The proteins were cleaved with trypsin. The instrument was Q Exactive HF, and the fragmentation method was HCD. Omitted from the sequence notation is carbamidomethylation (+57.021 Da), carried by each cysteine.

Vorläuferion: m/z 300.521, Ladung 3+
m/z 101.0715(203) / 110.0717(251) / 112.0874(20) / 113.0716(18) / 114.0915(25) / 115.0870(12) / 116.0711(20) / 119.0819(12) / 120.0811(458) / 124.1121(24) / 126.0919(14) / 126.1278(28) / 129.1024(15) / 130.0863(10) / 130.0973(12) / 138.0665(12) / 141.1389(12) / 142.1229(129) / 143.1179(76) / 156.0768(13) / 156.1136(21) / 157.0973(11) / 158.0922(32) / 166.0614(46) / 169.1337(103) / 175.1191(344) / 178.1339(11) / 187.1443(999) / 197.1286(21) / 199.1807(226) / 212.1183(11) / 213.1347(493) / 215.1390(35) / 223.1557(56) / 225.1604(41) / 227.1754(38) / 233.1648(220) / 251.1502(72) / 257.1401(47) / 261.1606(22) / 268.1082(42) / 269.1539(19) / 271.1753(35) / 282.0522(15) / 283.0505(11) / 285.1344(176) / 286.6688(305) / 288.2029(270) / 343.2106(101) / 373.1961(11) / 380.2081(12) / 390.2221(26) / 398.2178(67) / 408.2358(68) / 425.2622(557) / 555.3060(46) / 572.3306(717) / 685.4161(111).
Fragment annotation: 110.0717 is H immonium, 112.0874 is R-NH3 immonium, 120.0811 is F immonium, 158.0922 is y1-NH3, 175.1191 is y1, 187.1443 is a2, 197.1286 is b2-H2O, 199.1807 is II-CO internal, 213.1347 is y3^2, 215.1390 is b2, 223.1557 is HL-CO internal, 227.1754 is II internal, 233.1648 is IF-CO internal, 251.1502 is HL internal, 257.1401 is FH-CO internal, 261.1606 is IF internal, 271.1753 is y2-NH3, 285.1344 is FH internal, 286.6688 is y4^2, 288.2029 is y2, 343.2106 is y5^2, 398.2178 is IFH internal, 408.2358 is y3-NH3, 425.2622 is y3, 555.3060 is y4-NH3, 572.3306 is y4, 685.4161 is y5
What it could be:
#1 TIIFHLR (99%)
Mods: none | Explained intensity: 85% | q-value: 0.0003 | Precursor neutral mass: 898.541 Da | Residues whose order the peaks leave open: T1-I2